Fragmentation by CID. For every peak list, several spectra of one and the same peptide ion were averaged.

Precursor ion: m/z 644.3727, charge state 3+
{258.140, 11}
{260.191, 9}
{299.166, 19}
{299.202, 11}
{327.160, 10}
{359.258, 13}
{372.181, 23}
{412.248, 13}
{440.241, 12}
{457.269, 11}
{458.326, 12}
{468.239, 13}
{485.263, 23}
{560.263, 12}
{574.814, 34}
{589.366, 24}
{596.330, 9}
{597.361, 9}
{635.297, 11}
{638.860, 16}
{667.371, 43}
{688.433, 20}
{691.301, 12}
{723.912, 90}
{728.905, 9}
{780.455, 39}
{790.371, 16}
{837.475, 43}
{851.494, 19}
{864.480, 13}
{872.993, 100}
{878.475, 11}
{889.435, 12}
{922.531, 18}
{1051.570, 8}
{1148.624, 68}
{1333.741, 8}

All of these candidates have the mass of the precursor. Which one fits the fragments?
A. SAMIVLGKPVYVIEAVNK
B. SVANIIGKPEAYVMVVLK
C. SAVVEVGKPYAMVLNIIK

Option B.

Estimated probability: 99%
Peak identities: 258.14: b3; 260.19: y2; 299.17: internal ANI; 299.20: internal IGK; 359.26: y3; 372.18: b4; 412.25: internal ANII; 457.27: a5; 458.33: y4; 468.24: b5-NH3; 485.26: b5; 560.26: internal PEAYV; 574.81: y10++; 589.37: y5; 638.86: y11++; 667.37: y12++; 688.43: y6; 691.30: internal PEAYVM; 723.91: y13++; 780.46: y14++; 837.48: y15++; 851.49: y7; 864.48: y16-NH3++; 872.99: y16++; 922.53: y8; 1051.57: y9; 1148.62: y10; 1333.74: y12